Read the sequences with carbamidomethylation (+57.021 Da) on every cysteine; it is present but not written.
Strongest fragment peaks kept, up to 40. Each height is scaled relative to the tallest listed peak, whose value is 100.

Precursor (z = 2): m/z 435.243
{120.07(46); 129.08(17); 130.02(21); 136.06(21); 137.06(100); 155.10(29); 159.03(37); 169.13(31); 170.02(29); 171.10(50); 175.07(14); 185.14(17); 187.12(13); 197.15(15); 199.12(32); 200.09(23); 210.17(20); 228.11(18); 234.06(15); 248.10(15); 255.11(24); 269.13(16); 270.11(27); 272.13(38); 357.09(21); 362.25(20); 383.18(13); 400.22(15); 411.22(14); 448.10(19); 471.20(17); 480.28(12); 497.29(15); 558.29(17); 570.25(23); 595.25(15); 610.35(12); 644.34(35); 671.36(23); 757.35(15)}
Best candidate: WIVAMNK(+8) (confident)
Theoretical neutral mass: 868.4720 Da | Intensity explained: 26% | Bond coverage: 5 of 6 | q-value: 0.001 | Protein: 1-(5-phosphoribosyl)-5-[(5-phosphoribosylamino)methylideneamino] imidazole-4-carboxamide isomerase (HIS6, P40545) | Location: 145-151 | Measured neutral mass: 868.471 Da | Order not fixed by the main ion series: W1-I2
What each peak is:
137.06,y1-H2O
155.10,y1
269.13,y2
272.13,a2
383.18,y3-NH3
400.22,y3
471.20,y4
570.25,y5

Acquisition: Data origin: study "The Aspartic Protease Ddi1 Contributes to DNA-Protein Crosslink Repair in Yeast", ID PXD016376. Sample from Saccharomyces cerevisiae. Recorded for this sample: material: chromatin fraction. The digesting enzyme was trypsin. Recorded with HCD fragmentation (instrument: Orbitrap Fusion). Fragment m/z values are accurate only to about 0.5.